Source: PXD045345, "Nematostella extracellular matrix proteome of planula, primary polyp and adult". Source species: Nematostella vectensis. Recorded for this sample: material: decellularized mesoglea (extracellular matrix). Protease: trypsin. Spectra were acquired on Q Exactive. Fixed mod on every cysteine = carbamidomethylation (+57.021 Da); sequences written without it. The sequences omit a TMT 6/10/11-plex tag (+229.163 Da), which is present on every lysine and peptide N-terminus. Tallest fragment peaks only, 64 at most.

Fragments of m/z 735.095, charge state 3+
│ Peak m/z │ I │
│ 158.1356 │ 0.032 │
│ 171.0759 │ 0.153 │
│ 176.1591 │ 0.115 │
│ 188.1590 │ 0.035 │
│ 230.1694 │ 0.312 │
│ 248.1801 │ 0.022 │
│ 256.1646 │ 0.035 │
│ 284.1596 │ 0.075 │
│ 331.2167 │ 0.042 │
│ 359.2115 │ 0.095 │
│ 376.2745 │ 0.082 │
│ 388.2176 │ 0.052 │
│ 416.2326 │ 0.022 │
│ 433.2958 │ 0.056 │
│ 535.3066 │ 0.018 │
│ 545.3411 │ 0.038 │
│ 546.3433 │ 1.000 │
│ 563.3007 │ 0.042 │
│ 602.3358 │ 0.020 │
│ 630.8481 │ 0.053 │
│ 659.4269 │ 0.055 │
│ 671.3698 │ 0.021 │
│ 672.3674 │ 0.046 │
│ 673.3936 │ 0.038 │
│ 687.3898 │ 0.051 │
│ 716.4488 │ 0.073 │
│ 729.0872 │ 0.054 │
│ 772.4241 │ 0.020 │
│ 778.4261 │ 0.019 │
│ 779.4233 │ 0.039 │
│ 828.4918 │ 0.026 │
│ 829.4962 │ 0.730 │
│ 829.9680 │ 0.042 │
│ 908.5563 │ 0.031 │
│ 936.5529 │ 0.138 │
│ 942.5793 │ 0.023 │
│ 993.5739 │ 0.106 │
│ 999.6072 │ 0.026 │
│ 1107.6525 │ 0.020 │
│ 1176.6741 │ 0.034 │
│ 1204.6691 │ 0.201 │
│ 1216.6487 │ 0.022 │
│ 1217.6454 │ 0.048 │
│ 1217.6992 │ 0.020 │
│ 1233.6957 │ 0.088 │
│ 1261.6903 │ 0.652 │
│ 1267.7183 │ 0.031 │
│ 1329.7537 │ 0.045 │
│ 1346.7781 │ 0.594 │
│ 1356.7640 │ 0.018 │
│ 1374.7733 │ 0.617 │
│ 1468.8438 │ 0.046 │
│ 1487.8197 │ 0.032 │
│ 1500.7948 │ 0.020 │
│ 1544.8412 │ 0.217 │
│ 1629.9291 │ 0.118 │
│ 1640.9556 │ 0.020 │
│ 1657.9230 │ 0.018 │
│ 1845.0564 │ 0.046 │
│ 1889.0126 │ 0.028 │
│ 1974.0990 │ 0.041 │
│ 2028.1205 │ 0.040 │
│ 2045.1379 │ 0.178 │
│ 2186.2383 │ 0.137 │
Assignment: unassigned